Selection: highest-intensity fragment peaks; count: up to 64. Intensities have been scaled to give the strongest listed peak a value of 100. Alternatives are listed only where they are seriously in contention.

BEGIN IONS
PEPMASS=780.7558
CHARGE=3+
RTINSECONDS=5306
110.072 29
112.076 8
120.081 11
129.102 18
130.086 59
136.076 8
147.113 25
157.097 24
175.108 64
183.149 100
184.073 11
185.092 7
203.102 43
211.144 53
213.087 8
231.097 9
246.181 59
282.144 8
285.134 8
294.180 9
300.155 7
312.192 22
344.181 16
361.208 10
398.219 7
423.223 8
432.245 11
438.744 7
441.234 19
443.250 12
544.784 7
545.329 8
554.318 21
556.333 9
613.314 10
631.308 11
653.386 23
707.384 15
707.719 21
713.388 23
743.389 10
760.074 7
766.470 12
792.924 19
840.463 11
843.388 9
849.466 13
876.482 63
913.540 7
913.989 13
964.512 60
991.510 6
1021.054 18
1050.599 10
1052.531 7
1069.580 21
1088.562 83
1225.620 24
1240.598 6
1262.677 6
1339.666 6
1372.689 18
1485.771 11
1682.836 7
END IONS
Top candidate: TTPLTELVIFHPDPAYLADVK
Match confidence: 99%
Mods: none
Elemental formula: C110H170N24O32
Share of listed intensity explained: 86%
Protein match: Isoleucine--tRNA ligase, cytoplasmic (A0A0F7SKY3)
Protein's organism: Phaffia rhodozyma
Residues whose order the peaks leave open: P14-Y16
Fragment annotation: 147.113 [y1]; 246.181 [y2]; 361.208 [y3]; 432.245 [y4]; 545.329 [y5]; 876.482 [y8]; 438.744 [y8 2+]; 991.510 [y9]; 1088.562 [y10]; 544.784 [y10 2+]; 1225.620 [y11]; 613.314 [y11 2+]; 1372.689 [y12]; 1485.771 [y13]; 743.389 [y13 2+]; 792.924 [y14 2+]; 849.466 [y15 2+]; 913.989 [y16 2+]; 964.512 [y17 2+]; 1021.054 [y18 2+]; 1069.580 [y19 2+]; 713.388 [y19 3+]; 203.102 [b2]; 300.155 [b3]; 129.102 [y1-H2O]; 130.086 [y1-NH3]; 344.181 [y3-NH3]; 840.463 [y15-H2O 2+]; 185.092 [b2-H2O]; 282.144 [b3-H2O]; 175.108 [a2]; 183.149 [int. PL-CO]; 211.144 [int. PL]; 213.087 [int. PD]; 231.097 [int. TE]; 285.134 [int. FH]; 294.180 [int. TPL-H2O]; 312.192 [int. TPL]; 398.219 [int. IFH]; 441.234 [int. PLTE]; 443.250 [int. TELV]; 554.318 [int. PLTEL]; 631.308 [int. PAYLAD]; 653.386 [int. PLTELV]; 110.072 [immonium H]; 120.081 [immonium F]; 136.076 [immonium Y]

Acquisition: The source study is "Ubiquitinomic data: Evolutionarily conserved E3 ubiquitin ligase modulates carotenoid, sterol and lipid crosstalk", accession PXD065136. The biological material was derived from Phaffia rhodozyma. Sample details: strain: CBS 6938; material: cells; time: 12 h culture; extract: K-ε-GG ubiquitin remnant peptide enrichment. Digest: trypsin. Mass spectrometer Q Exactive HF-X, fragmentation HCD.